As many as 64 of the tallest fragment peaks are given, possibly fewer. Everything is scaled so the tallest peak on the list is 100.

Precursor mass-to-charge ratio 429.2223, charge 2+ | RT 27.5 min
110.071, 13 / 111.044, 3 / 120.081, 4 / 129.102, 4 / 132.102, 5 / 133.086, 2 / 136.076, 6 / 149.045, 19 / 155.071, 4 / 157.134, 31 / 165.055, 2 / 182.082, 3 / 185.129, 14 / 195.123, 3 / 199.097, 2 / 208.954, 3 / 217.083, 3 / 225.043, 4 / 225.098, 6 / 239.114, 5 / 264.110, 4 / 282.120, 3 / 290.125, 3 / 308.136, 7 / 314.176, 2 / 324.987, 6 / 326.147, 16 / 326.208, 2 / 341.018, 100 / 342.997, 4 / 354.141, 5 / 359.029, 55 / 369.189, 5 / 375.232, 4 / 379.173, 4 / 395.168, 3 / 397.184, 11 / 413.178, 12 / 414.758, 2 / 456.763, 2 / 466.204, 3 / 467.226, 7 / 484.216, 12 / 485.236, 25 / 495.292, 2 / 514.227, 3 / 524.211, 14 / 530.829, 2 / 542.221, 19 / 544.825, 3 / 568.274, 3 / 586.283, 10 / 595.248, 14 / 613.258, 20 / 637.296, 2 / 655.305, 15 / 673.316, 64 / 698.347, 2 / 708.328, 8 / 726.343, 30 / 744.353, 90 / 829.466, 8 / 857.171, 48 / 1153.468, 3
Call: IASTHSEL
Estimated confidence: confident, 99%
Mods: none
Chemical formula: C36H60N10O14
Precursor error: +1.2 ppm
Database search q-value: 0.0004
From protein: Microtubule-associated tumor suppressor 1 (MTUS1, Q9ULD2)
Peak annotations:
mz,ion
110.071,H immonium
132.102,y_1
157.134,a_2
185.129,b_2
308.136,STH-H2O internal
326.147,STH internal
354.141,HSE internal
397.184,ASTH internal
413.178,STHS internal
467.226,y_4-H2O
485.236,y_4
568.274,y_5-H2O
586.283,y_5
655.305,y_6-H2O
673.316,y_6
698.347,a_7
708.328,b_7-H2O
726.343,b_7
744.353,y_7

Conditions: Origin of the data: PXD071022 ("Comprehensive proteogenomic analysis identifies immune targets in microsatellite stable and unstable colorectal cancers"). The sample is from Homo sapiens. Sample conditions: material: primary tumor tissue (colon); clinical group: colorectal adenocarcinoma; extract: HLA class I peptides (W6/32 immunoprecipitation). The workflow contained no protease digestion step. The instrument used was Orbitrap Ascend.